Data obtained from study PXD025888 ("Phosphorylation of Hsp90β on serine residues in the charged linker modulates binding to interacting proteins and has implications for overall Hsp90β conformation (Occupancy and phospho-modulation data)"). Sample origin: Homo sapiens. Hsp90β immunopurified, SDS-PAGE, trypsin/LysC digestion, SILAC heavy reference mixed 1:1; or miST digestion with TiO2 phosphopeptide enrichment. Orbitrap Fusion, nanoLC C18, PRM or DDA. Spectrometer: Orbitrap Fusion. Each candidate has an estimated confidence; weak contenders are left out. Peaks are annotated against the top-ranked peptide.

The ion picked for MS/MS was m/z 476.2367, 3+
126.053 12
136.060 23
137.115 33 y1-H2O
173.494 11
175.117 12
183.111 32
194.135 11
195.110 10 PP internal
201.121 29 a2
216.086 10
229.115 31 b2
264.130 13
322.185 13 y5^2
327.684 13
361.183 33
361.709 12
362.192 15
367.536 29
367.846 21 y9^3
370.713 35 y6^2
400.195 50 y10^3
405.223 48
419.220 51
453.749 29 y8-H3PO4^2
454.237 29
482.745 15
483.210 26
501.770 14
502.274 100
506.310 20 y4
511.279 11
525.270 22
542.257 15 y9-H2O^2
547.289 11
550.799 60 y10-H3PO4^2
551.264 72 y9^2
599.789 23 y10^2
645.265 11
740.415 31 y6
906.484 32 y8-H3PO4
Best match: LDPPPS(+79.97)PHANR(+10.01)K(+8.01)
Conf.: almost certain, 99%
Chemical formula: C46[13C]12H94N13[15N]6O20P
Monoisotopic mass: 1425.6885 Da
Explained intensity: 47%
Protein's organism: Homo sapiens
Precursor neutral mass: 1425.688 Da